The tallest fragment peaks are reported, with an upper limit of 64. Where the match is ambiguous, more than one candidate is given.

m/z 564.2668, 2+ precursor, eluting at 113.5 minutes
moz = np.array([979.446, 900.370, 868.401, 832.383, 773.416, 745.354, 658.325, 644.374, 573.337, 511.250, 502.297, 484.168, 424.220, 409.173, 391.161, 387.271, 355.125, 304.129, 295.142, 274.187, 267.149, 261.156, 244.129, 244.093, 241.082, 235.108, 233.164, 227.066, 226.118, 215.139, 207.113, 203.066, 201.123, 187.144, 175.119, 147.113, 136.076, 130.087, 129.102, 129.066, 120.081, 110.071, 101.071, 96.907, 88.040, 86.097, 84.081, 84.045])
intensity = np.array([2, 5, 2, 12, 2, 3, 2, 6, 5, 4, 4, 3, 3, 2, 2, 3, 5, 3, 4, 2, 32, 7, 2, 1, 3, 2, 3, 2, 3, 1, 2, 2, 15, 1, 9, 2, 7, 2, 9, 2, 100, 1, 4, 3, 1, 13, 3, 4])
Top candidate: (-17.03)-QDQEAADLVR - 0.90
Mods: cyclisation to pyroglutamate on the N-terminus | Calculated monoisotopic mass: 1126.5255 Da | Matched intensity: 20% | Backbone bonds with an ion: 8 of 9 | Order taken from the database: Q1-D2
Fragment matches:
a(1) 84.045
immonium L/I 86.097
immonium D 88.040
immonium Q 101.071
y(1) 175.119
b(2) 227.066
y(2) 274.187
b(3) 355.125
y(3) 387.271
b(4) 484.168
y(4) 502.297
y(5) 573.337
y(6) 644.374
y(7) 773.416

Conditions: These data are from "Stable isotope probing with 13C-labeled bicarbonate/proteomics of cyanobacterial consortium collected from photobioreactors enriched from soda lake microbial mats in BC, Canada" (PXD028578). The origin of the sample is Phormidium sp. OSCR. Sample details: material: cell pellet; treatment: 13C-bicarbonate (2% 13C); setting: stirred photobioreactor, 16:8 h light:dark. Digestion was done with trypsin. Recorded with HCD fragmentation (instrument: Q Exactive).